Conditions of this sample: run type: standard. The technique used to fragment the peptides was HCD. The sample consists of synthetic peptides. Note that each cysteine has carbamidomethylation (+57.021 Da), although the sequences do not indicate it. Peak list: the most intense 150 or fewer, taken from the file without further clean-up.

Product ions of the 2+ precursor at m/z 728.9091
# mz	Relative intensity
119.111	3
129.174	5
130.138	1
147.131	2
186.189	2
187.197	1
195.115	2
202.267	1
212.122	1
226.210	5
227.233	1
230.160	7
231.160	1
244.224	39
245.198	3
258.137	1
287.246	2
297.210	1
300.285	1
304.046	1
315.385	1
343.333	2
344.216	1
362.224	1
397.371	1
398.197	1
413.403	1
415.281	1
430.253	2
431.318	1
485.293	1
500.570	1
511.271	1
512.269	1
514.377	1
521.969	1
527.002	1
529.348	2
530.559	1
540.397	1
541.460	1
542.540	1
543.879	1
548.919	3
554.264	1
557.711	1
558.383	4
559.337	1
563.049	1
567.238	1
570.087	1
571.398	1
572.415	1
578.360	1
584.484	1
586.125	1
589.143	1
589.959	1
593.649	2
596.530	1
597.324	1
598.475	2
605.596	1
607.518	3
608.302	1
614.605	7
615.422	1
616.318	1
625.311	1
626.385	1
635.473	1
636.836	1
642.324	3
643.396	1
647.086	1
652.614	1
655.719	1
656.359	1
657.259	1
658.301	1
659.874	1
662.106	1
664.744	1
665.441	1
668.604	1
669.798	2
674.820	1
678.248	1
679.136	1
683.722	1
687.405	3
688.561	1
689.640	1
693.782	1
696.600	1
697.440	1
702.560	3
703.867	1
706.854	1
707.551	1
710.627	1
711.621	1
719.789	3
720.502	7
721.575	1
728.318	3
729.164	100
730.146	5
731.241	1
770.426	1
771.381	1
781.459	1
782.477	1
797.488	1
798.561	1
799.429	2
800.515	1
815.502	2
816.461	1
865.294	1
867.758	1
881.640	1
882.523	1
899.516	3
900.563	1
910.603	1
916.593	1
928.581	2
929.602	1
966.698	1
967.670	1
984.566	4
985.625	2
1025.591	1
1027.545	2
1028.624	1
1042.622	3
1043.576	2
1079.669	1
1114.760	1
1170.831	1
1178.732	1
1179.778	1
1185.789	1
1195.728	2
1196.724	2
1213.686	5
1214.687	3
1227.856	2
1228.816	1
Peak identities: 687.405: y6, 770.426: b7, 1027.545: b9, 398.197: b4-NH3, 511.271: b5-H2O
Rank 1: TQGKNLQEKSVPK
P(correct): 60%
Precursor neutral mass: 1455.804 Da